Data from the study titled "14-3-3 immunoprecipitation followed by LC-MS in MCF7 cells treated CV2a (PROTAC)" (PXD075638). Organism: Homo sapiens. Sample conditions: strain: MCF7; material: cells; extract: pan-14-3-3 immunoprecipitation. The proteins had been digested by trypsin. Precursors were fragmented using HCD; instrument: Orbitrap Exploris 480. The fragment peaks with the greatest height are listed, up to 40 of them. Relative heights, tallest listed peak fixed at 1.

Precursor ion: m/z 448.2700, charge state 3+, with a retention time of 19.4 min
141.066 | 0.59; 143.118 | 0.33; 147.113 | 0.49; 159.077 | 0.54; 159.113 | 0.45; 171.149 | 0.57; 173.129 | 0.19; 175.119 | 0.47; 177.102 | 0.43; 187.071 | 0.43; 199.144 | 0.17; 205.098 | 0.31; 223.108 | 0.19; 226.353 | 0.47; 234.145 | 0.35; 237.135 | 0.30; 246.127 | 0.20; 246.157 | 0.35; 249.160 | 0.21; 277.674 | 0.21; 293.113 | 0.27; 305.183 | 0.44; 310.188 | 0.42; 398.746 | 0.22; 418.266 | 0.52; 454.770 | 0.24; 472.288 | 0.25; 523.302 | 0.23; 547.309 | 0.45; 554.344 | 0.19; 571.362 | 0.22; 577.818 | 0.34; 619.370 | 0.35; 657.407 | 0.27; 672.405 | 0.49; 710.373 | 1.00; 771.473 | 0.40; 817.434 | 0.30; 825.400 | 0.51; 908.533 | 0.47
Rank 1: VVVHHVTVSPLR
Assignment confidence: very high
Calculated mass: 1341.7881 Da; Precursor mass error: +0.0 ppm; Backbone bonds with an ion: 8 of 11; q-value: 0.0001; Source protein: Zinc finger protein 40 (HIVEP1, P15822); Location: 563-574; Taxon: Homo sapiens
Interpreted peaks:
141.066 | 0.59 = ?; 143.118 | 0.33 = ?; 147.113 | 0.49 = ?; 159.077 | 0.54 = ?; 159.113 | 0.45 = ?; 171.149 | 0.57 = a2; 173.129 | 0.19 = ?; 175.119 | 0.47 = y1; 177.102 | 0.43 = ?; 187.071 | 0.43 = ?; 199.144 | 0.17 = b2; 205.098 | 0.31 = ?; 223.108 | 0.19 = ?; 226.353 | 0.47 = ?; 234.145 | 0.35 = ?; 237.135 | 0.30 = ?; 246.127 | 0.20 = ?; 246.157 | 0.35 = ?; 249.160 | 0.21 = ?; 277.674 | 0.21 = ?; 293.113 | 0.27 = ?; 305.183 | 0.44 = ?; 310.188 | 0.42 = ?; 398.746 | 0.22 = ?; 418.266 | 0.52 = ?; 454.770 | 0.24 = y8 2+; 472.288 | 0.25 = y4; 523.302 | 0.23 = y9 2+; 547.309 | 0.45 = ?; 554.344 | 0.19 = ?; 571.362 | 0.22 = y5; 577.818 | 0.34 = ?; 619.370 | 0.35 = ?; 657.407 | 0.27 = ?; 672.405 | 0.49 = y6; 710.373 | 1.00 = ?; 771.473 | 0.40 = y7; 817.434 | 0.30 = ?; 825.400 | 0.51 = ?; 908.533 | 0.47 = y8
Probably mixed in: ADYEIASK, charge 2, m/z 448.72; its peaks: y1 147.113, b2 187.071, y2 234.145, y3 305.183, y4 418.266, y5 547.309, y6 710.373, y7 825.400